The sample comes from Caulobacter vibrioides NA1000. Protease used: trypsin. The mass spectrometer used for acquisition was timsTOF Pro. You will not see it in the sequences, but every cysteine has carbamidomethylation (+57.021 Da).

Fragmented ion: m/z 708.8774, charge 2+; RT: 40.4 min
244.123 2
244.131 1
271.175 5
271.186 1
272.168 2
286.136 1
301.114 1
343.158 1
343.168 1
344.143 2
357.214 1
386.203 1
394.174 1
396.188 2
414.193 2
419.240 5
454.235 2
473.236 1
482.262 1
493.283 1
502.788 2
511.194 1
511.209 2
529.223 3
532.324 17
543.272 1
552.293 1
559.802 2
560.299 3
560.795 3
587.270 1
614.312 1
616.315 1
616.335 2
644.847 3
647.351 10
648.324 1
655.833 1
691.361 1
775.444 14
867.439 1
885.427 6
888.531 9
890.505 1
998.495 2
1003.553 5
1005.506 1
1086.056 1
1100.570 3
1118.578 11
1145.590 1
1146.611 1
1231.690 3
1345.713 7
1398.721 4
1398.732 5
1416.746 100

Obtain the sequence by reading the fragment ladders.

Precursor m/z = 708.8774, charge = 2+, neutral mass = 1415.740 Da.

The y-ion series, read from the C-terminus, with a start of 19.018 (water plus a proton):
y2 272.168: +253.150 = perhaps P + R (order unknown)
y3 419.240: +147.072 = F
y4 532.324: +113.084 = L/I
y5 647.351: +115.027 = D
y6 775.444: +128.093 = K
y7 888.531: +113.087 = L/I
y8 1003.553: +115.022 = D
y9 1118.578: +115.025 = D
y? 1345.713: +227.135 = perhaps A + R, or L/I + N, or Q + V (order unknown)
Delta (MH+ - last y): 71.03 = A

b series read N-terminus first; origin at a proton (1.007):
b? 414.193: +413.186 = a gap, not read here
b? 529.223: +115.030 = D
b? 885.427: +356.204 = a gap, not read here
b? 1145.590: +260.163 = perhaps F + L/I (order unknown)
Between the last b ion and the whole peptide (MH+ - H2O): 253.15 = perhaps P + R (order unknown)

That gives A(227.135 Da)DDLKDLF(253.150 Da); these steps do not settle the rest. L = Leu or Ile.

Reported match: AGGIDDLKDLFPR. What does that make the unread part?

227.135 Da is GGI, whose residues add up to 227.127.
253.150 Da is PR, whose residues add up to 253.154.
Peptide mass: 1415.741 Da (calculated).

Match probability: 99%
What each peak is: 272.168 y2, 419.240 y3, 532.324 y4, 647.351 y5, 775.444 y6, 888.531 y7, 1003.553 y8, 1118.578 y9, 559.802 y9^2+, 616.335 y10^2+, 644.847 y11^2+, 1345.713 y12, 414.193 b5, 529.223 b6, 885.427 b9, 1145.590 b11, 493.283 y8-H2O^2+, 1100.570 y9-H2O, 396.188 b5-H2O, 511.209 b6-H2O, 386.203 a5, 1416.746 precursor, 244.131 internal KD, 343.158 internal GGID, 344.143 internal IDD, 357.214 internal DLK, 473.236 internal DLFP, 560.299 y9^2+ M+1, 560.795 y9^2+ M+2